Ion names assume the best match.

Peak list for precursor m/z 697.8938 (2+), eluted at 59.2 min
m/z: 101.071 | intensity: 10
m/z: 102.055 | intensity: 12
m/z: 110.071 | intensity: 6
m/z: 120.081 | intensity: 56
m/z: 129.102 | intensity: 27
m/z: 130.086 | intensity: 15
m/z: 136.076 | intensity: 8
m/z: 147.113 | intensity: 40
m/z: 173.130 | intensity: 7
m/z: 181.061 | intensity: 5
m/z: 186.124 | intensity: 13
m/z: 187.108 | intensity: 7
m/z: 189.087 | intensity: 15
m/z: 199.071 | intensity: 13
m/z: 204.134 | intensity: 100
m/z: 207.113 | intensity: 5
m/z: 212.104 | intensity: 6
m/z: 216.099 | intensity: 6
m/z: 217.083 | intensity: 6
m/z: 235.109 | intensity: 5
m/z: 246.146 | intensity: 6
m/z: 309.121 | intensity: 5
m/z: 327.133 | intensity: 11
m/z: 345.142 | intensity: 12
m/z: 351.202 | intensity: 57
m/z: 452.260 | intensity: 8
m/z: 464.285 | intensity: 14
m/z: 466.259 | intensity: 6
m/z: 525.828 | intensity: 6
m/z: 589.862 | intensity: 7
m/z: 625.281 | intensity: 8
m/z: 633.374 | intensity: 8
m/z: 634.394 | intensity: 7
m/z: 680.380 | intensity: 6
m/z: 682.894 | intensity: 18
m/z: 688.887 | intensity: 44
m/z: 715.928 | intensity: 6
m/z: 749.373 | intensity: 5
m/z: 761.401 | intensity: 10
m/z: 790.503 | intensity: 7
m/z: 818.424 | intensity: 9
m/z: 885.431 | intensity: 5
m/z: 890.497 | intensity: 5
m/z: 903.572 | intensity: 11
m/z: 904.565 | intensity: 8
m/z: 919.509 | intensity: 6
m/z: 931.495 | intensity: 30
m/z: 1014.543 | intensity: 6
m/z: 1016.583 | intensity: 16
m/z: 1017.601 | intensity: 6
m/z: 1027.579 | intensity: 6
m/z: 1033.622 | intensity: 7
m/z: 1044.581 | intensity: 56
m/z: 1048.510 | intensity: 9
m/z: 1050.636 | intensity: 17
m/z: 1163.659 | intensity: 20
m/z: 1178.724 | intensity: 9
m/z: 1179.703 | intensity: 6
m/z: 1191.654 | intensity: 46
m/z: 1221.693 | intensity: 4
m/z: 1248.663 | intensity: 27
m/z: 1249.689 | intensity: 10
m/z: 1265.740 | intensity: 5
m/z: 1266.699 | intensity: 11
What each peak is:
  101.07 immonium Q
  102.06 a1
  120.08 immonium F
  129.10 y1-18
  130.09 y1-17
  147.11 y1
  186.12 y2-18
  187.11 y2-17
  189.09 a2
  199.07 b2-18
  204.13 y2
  216.10 int SQ
  217.08 b2
  327.13 b3-18
  345.14 b3
  351.20 y3
  464.29 y4
  466.26 b8^2
  525.83 y9^2
  589.86 y10^2
  633.37 y11^2
  634.39 y6
  688.89 precursor-18^2
  761.40 b6
  790.50 y7
  818.42 b7
  903.57 y8
  931.50 b8
  1033.62 y9-17
  1044.58 b9
  1050.64 y9
  1163.66 a10
  1178.72 y10
  1191.65 b10
  1248.66 b11
  1265.74 y11
Putative IDs: {"[Acetyl]-SSQFLRGLLFGK": "almost certain"}
Mass error: +0.9 ppm
Intensity explained: 79%
Bond coverage: 11 of 11
Protein match: Glutathione S-transferase Mu 5 (GSTM5, P46439)
Residues the ladder does not order: none

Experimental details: The specimen is from Homo sapiens. Proteolysis: trypsin. Fragmentation technique: HCD.